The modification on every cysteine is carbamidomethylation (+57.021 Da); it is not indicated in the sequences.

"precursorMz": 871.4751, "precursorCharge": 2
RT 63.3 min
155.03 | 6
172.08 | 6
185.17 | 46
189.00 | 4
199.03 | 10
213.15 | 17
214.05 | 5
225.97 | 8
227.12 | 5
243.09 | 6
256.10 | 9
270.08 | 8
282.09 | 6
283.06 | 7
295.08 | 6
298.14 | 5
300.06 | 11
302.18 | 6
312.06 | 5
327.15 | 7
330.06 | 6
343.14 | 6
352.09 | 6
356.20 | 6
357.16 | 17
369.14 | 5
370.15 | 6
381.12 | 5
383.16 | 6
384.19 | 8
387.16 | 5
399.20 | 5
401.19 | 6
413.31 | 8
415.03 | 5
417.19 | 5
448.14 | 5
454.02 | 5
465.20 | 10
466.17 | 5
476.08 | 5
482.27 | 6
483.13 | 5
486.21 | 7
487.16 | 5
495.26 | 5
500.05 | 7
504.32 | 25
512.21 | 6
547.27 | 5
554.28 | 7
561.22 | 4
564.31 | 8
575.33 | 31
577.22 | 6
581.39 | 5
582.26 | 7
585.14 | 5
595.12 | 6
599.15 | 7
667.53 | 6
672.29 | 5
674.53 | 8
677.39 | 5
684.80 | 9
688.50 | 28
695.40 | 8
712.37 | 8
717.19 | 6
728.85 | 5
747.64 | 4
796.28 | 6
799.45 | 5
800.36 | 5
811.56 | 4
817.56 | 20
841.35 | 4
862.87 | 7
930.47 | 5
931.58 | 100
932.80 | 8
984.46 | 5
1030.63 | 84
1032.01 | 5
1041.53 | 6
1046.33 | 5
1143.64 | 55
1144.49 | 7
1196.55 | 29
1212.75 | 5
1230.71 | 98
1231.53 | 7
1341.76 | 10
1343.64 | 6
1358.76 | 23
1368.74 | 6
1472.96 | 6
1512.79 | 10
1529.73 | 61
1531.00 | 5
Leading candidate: VIGNQSLVNELAFTAR(+10) (very high)
Formula: C70[13C]6H126N18[15N]4O24; Calculated mass: 1740.9398 Da; Error: -2.4 ppm; Explained intensity: 64%; Bond coverage: 13 of 15; Organism: Homo sapiens
Fragment ions: y8 = 931.58, y11 = 1230.71, y9 = 1030.63, y14 = 1529.73, y10 = 1143.64, y1 or a2 = 185.17, y5 = 575.33, y6 = 688.50, y4 = 504.32, y12 = 1358.76, y7 = 817.56, b2 = 213.15, y3 = 357.16, y14-NH3 = 1512.79, y12-NH3 = 1341.76, y2 = 256.10, b3 = 270.08, b4 = 384.19, b7 = 712.37, b7-NH3 = 695.40, b6-NH3 = 582.26, y10+i = 1144.49, y4-H2O = 486.21, y11+i = 1231.53, a4 = 356.20, b5 = 512.21, b13-NH3 = 1368.74, y7-NH3 = 800.36, y11-H2O = 1212.75, b5-NH3 = 495.26, b6-H2O = 581.39, y7-H2O = 799.45, b8 = 811.56

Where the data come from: The sample originates from Homo sapiens. The sample: strain: HEK293 Flp-In T-REx; material: whole cell lysate; medium: SILAC DMEM high glucose with 10% dialyzed FBS; time: 72 h after siRNA transfection; silac mix: TRABD siRNA versus non-targeting siRNA. Peptides were produced with trypsin as the protease. These are HCD spectra acquired on Orbitrap Ascend. Low-resolution MS/MS; allow 0.5 m/z on fragment masses.